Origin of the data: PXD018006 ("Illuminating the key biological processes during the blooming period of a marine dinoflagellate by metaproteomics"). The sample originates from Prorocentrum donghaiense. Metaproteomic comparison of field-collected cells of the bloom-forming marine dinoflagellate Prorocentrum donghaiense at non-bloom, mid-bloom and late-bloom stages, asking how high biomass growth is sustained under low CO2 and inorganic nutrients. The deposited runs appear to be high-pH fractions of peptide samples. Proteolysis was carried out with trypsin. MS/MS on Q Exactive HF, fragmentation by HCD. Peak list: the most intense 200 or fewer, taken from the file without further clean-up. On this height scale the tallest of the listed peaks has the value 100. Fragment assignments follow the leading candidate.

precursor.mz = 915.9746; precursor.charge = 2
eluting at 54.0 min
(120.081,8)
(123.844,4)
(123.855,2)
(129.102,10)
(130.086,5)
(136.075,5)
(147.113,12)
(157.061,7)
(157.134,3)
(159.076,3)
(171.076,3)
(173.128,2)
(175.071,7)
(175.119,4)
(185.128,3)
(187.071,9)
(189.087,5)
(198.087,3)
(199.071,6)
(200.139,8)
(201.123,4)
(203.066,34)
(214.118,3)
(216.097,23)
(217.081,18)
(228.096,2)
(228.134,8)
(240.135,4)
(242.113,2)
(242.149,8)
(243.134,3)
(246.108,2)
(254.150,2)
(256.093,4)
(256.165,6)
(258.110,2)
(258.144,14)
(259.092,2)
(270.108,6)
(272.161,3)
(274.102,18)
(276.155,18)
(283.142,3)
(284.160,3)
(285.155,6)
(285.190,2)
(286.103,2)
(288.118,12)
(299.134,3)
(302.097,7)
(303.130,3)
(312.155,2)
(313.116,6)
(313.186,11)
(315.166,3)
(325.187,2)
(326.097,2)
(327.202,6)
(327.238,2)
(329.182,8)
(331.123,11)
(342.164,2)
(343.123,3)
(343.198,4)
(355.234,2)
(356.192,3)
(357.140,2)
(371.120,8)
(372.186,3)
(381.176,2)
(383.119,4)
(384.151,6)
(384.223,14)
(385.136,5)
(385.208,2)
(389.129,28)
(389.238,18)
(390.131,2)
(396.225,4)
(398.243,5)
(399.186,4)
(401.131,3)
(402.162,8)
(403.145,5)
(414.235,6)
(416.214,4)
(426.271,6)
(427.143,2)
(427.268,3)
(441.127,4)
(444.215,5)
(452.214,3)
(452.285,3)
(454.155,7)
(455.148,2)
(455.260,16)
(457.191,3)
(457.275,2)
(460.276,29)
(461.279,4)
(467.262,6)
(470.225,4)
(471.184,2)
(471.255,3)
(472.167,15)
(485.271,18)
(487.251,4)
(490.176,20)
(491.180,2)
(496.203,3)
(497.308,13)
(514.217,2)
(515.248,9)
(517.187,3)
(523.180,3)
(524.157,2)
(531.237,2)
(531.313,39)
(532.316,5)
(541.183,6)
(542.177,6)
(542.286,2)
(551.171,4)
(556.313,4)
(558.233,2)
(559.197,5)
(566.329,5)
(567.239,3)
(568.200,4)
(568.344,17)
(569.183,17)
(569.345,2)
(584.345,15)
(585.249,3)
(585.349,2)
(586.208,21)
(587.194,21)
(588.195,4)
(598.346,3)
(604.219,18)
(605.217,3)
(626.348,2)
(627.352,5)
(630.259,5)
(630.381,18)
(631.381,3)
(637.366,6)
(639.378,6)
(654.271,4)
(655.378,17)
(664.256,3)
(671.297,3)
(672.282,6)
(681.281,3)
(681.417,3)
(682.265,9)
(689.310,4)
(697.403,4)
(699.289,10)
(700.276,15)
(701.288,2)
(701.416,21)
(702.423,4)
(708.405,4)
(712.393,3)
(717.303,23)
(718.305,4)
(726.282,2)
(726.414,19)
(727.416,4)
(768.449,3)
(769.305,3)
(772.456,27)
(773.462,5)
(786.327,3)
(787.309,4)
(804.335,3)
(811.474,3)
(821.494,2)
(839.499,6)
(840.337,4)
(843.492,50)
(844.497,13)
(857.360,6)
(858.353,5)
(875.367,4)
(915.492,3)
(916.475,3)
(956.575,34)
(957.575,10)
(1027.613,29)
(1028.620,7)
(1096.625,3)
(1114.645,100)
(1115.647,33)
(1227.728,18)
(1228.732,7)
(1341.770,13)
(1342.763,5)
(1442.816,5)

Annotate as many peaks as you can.
147.113: y1+ +K
276.155: y2+ +E
389.238: y3+ +I
460.276: y4+ +A
531.313: y5+ +A
630.381: y6+ +V
701.416: y7+ +A
772.456: y8+ +A
843.492: y9+ +A
956.575: y10+ +I
1027.613: y11+ +A
1114.645: y12+ +S
1227.728: y13+ +I
1341.770: y14+ +N
1442.816: y15+ +T
203.066: b2+ +SD
274.102: b3+ +A
389.129: b4+ +D
490.176: b5+ +T
604.219: b6+ +N
717.303: b7+ +I
804.335: b8+ +S
875.367: b9+ +A
129.102: y1-H2O+
130.086: y1-NH3+
258.144: y2-H2O+
1096.625: y12-H2O+
256.093: b3-H2O+
371.120: b4-H2O+
472.167: b5-H2O+
586.208: b6-H2O+
587.194: b6-NH3+
699.289: b7-H2O+
700.276: b7-NH3+
786.327: b8-H2O+
787.309: b8-NH3+
857.360: b9-H2O+
175.071: a2+
246.108: a3+
689.310: a7+
157.134: int. AI-CO
159.076: int. SA
173.128: int. IS-CO
185.128: int. AI
187.071: int. DA
189.087: int. DT-CO
198.087: int. TN-H2O
199.071: int. DT-H2O
200.139: int. NI-CO
201.123: int. IS
214.118: int. AAA
216.097: int. TN
217.081: int. DT
228.134: int. NI
242.149: int. AAV
243.134: int. IE
254.150: int. ISA-H2O
256.165: int. AIA
270.108: int. ADT-H2O
272.161: int. ISA
288.118: int. ADT
302.097: int. DAD
313.116: int. DTN-H2O
313.186: int. AAAV
315.166: int. NIS
327.202: int. AIAA
329.182: int. TNI
331.123: int. DTN
343.198: int. SAIA
355.234: int. VAAI
385.208: int. AAIE
402.162: int. ADTN
403.145: int. DADT
416.214: int. TNIS
390.131: b4+ iso1
461.279: y4+ iso1
491.180: b5+ iso1
532.316: y5+ iso1
588.195: b6-NH3+ iso1
605.217: b6+ iso1
631.381: y6+ iso1
702.423: y7+ iso1
718.305: b7+ iso1
773.462: y8+ iso1
844.497: y9+ iso1
957.575: y10+ iso1
1028.620: y11+ iso1
1115.647: y12+ iso1
1228.732: y13+ iso1
1342.763: y14+ iso1

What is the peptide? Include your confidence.
SDADTNISAIAAAVAAIEK
Conf.: very strong
Next best: none

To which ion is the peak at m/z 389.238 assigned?
At m/z 389.238 the ion is y3+, which denotes the last 3 residues (IEK), charge 1+.

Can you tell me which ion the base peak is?
The peak at m/z 1114.645 belongs to y12+, i.e. the last 12 residues (SAIAAAVAAIEK), charge 1+.

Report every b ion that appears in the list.
b2, b3, b4, b5, b6, b7, b8 and b9.

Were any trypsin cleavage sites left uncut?
No missed sites.